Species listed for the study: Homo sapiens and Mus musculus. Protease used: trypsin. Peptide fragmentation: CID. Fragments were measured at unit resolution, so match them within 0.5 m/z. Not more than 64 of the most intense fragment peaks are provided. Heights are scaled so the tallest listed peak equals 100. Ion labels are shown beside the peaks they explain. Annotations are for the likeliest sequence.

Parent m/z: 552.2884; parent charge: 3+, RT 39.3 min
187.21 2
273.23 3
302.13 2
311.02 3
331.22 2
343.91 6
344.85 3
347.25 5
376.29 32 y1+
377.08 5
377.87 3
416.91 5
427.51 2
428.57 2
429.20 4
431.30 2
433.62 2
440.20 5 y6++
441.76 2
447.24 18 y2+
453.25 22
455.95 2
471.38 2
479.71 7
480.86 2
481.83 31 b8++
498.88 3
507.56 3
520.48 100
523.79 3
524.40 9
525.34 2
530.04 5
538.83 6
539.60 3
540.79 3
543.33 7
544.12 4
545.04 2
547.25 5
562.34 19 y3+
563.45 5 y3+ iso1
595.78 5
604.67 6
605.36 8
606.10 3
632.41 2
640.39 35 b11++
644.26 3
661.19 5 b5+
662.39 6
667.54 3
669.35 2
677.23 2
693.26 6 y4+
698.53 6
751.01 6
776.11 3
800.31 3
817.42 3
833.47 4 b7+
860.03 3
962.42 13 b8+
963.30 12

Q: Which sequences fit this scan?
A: [TMT6plex]-GGGFLDGEMDAK[TMT6plex] (0.99)

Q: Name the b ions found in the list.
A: b5, b7, b8 and b11.

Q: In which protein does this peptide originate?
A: CREB-regulated transcription coactivator 2 (Crtc2, Q3U182, Mus musculus), residues 202 to 213.